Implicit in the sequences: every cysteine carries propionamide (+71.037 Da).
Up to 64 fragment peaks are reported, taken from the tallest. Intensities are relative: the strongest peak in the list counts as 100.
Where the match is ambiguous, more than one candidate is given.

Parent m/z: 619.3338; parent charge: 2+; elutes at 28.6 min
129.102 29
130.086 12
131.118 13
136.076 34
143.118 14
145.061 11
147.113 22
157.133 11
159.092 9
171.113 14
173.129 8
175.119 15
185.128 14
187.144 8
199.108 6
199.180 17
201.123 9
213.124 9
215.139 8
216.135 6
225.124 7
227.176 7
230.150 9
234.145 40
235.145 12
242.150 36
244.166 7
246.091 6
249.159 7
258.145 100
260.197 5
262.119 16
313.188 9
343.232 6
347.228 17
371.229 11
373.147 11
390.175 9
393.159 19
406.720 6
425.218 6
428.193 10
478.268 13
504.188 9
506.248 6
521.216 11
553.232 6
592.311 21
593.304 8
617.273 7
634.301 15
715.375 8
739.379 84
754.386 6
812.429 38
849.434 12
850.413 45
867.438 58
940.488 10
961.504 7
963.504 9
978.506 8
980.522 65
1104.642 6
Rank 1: SGILQFNMISK
Match probability: 99%
Other possibilities: none
PTMs: none
Formula: C55H92N14O16S
Calculated monoisotopic mass: 1236.6536 Da
Precursor error: -0.5 ppm
Explained intensity: 69%
Bond coverage: 9 of 10
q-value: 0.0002
Protein: Junctional adhesion molecule B (Jam2, Q9JI59)
Location: 196-206
Organism: Mus musculus
Order not shown by the fragments: S1-G2
Identified fragments: 258.15: b3 | 739.38: y6 | 980.52: y8 | 867.44: y7 | 850.41: y7-17 | 234.15: y2 | 242.15: int. LQ | 129.10: y1-18 | 147.11: y1 | 592.31: y5 | 393.16: int. FNM | 347.23: y3 | 199.18: int. IL-28 | 262.12: int. FN | 143.12: int. GI-28 | 171.11: int. GI | 478.27: y4 | 130.09: y1-17 | 849.43: y7-18 | 371.23: b4 | 145.06: b2 | 521.22: int. QFNM | 963.50: y8-17 | 201.12: int. IS | 390.18: int. QFN | 230.15: a3 | 173.13: int. IS-28 | 227.18: int. IL | 216.14: y2-18 | 425.22: y7-18(2+) | 246.09: int. NM | 343.23: a4

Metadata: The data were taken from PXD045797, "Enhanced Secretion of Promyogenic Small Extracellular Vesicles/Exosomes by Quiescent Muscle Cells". organism=Mus musculus. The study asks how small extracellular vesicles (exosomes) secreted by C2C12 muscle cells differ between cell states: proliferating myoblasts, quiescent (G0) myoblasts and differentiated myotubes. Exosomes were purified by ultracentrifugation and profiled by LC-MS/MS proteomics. The protease used was trypsin. Fragmentation was carried out by HCD, with Orbitrap Exploris 240 as the instrument.